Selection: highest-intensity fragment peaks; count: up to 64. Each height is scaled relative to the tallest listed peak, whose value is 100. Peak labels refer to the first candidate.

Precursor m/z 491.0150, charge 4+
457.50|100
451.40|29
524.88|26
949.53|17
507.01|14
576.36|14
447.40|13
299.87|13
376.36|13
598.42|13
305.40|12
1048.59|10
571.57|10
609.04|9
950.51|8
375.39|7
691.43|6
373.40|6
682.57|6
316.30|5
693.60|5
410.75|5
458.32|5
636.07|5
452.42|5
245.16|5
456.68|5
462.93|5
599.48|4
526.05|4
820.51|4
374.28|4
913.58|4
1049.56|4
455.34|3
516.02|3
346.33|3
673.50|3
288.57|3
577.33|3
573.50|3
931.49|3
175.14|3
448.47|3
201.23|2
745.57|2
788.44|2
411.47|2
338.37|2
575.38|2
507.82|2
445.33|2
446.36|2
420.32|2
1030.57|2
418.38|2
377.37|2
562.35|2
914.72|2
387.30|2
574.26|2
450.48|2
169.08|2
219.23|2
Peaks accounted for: 299.87 is y2^2, 373.40 is y3^2, 376.36 is b1, 377.37 is b1 M+1, 447.40 is b2, 448.47 is b2 M+1, 451.40 is y1, 452.42 is y1 M+1, 457.50 is y5^2, 507.01 is y6^2, 524.88 is b7^2, 571.57 is y7^2, 573.50 is b8^2, 576.36 is b3, 577.33 is b3 M+1, 598.42 is y2, 599.48 is y2 M+1, 609.04 is b9^2, 636.07 is y8^2, 682.57 is b10^2, 691.43 is b4, 693.60 is y9^2, 745.57 is y3, 820.51 is b5, 913.58 is y5, 914.72 is y5 M+1, 931.49 is b6-H2O, 949.53 is b6, 950.51 is b6 M+1, 1048.59 is b7, 1049.56 is b7 M+1
Assignment: [iTRAQ8plex]-AAEDEEVPAFFK[iTRAQ8plex]
Certainty: firm, 99%
PTMs: an iTRAQ 8-plex tag on the N-terminus and an iTRAQ 8-plex tag on K12 | Molecular formula: C76[13C]14H137N19[15N]2O27 | Bond coverage: 11 of 11 | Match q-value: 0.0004 | Protein: Dihydropyrimidinase-related protein 2 (Dpysl2, A0A8I6ANE0) | Stretches of unproven order: none

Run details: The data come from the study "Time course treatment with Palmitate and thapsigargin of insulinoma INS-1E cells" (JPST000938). The sample analysed here came from Rattus rattus. Sample details: material: INS-1E insulinoma cells; strain: INS-1E. The enzyme used for digestion was trypsin. Instrument: LTQ Orbitrap Velos, CID. Fragment m/z values are accurate only to about 0.5.